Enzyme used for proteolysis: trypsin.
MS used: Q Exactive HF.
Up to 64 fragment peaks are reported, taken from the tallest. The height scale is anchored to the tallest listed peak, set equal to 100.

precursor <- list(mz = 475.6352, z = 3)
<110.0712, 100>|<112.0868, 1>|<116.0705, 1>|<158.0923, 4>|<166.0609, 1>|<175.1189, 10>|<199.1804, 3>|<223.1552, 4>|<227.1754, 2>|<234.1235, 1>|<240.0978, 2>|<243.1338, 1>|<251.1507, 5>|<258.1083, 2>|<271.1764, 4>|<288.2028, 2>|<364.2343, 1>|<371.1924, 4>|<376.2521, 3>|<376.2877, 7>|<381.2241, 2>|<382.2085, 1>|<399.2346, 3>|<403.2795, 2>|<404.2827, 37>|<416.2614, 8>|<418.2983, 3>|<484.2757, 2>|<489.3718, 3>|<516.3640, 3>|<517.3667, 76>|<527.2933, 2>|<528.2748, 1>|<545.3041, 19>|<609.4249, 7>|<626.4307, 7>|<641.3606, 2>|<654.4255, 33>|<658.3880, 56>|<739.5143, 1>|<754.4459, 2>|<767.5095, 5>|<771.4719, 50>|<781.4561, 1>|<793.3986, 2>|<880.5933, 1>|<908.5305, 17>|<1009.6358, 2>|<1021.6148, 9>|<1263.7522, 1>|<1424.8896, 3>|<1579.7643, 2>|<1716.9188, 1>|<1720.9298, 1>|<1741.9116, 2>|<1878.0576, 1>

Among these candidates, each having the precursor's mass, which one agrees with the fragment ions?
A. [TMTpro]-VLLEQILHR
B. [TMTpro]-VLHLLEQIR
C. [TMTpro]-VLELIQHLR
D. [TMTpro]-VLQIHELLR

[TMTpro]-VLHLLEQIR, labeled B. The number of matched b and y ions is 5 for A, 14 for B, 6 for C and 6 for D.

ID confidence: very strong, 99%
Assignments:
m/z 110.0712: imm(H)
m/z 112.0868: imm(R-NH3)
m/z 158.0923: y1-NH3
m/z 175.1189: y1
m/z 199.1804: int(LL-CO)
m/z 223.1552: int(LH-CO)
m/z 227.1754: int(LL)
m/z 240.0978: int(EQ-H2O)
m/z 243.1338: int(LE)
m/z 251.1507: int(LH)
m/z 258.1083: int(EQ)
m/z 271.1764: y2-NH3
m/z 288.2028: y2
m/z 364.2343: int(LHL)
m/z 371.1924: int(LEQ)
m/z 376.2877: a1
m/z 399.2346: y3-NH3
m/z 404.2827: b1
m/z 416.2614: y3
m/z 484.2757: int(LLEQ)
m/z 489.3718: a2
m/z 517.3667: b2
m/z 527.2933: y4-H2O
m/z 528.2748: y4-NH3
m/z 545.3041: y4
m/z 626.4307: a3
m/z 641.3606: y5-NH3
m/z 654.4255: b3
m/z 658.3880: y5
m/z 739.5143: a4
m/z 754.4459: y6-NH3
m/z 767.5095: b4
m/z 771.4719: y6
m/z 880.5933: b5
m/z 908.5305: y7
m/z 1009.6358: b6
m/z 1021.6148: y8
m/z 1424.8896: p